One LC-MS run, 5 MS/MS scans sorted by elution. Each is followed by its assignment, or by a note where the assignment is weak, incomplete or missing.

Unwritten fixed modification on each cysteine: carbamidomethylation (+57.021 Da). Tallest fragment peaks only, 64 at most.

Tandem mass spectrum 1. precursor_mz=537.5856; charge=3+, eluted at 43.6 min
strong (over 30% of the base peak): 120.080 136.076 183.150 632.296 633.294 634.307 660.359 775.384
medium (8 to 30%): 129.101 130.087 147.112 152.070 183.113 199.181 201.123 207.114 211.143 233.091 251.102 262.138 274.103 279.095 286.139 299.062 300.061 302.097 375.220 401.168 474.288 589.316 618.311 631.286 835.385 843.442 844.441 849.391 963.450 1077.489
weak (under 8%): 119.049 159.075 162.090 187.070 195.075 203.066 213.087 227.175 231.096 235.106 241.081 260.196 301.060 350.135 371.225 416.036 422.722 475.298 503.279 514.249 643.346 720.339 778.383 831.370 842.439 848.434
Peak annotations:
immonium Y: 136.076
b2: 201.123
y2: 262.138
y1: 147.112
y1-H2O: 129.101
y3: 375.220
y1-NH3: 130.087
b2-H2O: 183.113
y7-NH3: 835.385
y8-H2O: 963.450
internal DEG: 302.097
y4: 503.279
internal GEY: 350.135
Likeliest peptide: SILSNDEGEYQIDK
Assignment confidence: more likely than not, 80%

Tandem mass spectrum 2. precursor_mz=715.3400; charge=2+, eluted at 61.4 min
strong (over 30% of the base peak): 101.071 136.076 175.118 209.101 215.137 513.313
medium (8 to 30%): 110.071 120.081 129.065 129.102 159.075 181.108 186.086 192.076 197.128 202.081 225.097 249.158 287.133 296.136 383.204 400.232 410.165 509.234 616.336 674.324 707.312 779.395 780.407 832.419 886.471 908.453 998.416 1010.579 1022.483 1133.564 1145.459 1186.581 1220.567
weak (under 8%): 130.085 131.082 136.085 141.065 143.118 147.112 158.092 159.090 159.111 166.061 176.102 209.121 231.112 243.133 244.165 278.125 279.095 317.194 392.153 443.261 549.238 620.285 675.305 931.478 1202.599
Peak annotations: no ion series assigned
Likeliest peptide: not identified

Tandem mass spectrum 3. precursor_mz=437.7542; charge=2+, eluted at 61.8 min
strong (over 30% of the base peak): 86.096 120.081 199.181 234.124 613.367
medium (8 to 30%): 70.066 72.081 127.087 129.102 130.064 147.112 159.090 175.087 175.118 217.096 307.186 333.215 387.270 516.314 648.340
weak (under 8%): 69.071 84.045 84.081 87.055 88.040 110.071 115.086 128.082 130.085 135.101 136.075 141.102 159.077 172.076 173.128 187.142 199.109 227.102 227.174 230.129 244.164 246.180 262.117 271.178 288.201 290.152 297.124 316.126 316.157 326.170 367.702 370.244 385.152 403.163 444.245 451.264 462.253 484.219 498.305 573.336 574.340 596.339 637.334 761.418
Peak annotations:
immonium L/I: 86.096
a2: 199.181
y5: 648.340
y1: 147.112
y3: 333.215
immonium V: 72.081
y1-H2O: 129.102
immonium W: 159.090
immonium K-NH3: 84.081
b2: 227.174
internal WES: 403.163
y4: 462.253
y2: 246.180
y1-NH3: 130.085
y6: 761.418
internal WES-H2O: 385.152
y5-NH3 2+: 316.157
immonium E-H2O: 84.045
y4-H2O: 444.245
Likeliest peptide: LIWESVK
Assignment confidence: highly likely, 90%
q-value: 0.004
Species: Saccharomyces cerevisiae

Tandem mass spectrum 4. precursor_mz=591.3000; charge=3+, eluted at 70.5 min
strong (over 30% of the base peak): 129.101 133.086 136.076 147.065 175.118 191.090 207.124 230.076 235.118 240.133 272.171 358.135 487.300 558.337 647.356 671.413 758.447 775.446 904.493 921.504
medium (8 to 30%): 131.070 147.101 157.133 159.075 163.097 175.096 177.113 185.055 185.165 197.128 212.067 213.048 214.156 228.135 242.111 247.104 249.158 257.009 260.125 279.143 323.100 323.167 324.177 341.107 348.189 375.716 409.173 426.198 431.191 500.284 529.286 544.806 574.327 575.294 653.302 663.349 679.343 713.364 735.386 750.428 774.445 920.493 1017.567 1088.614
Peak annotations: no ion series assigned
Likeliest peptide: no reliable match

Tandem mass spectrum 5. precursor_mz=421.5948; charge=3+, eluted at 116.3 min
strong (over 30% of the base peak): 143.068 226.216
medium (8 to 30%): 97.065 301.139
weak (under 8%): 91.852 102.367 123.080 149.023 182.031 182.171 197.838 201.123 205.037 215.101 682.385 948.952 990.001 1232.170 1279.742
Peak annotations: no ion series assigned
Likeliest peptide: unidentified

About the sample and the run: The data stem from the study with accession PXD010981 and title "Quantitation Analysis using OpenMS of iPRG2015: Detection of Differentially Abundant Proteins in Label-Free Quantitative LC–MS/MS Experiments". Origin (species): Saccharomyces cerevisiae. Benchmark study testing how statistical analysis affects the detection of differentially abundant proteins in label-free LC-MS/MS. Four samples with a constant yeast tryptic digest background were spiked with six proteins at different known amounts, and each sample was analysed in three acquisitions. This project holds the OpenMS analysis exported to mzTab. Experimental condition: strain: S288c (ATCC 204508); material: tryptic digest of whole cells with spiked-in protein digests; spike-in mixture: sample 1. Protein digestion was performed with trypsin. Precursors were fragmented using HCD; instrument: Q Exactive.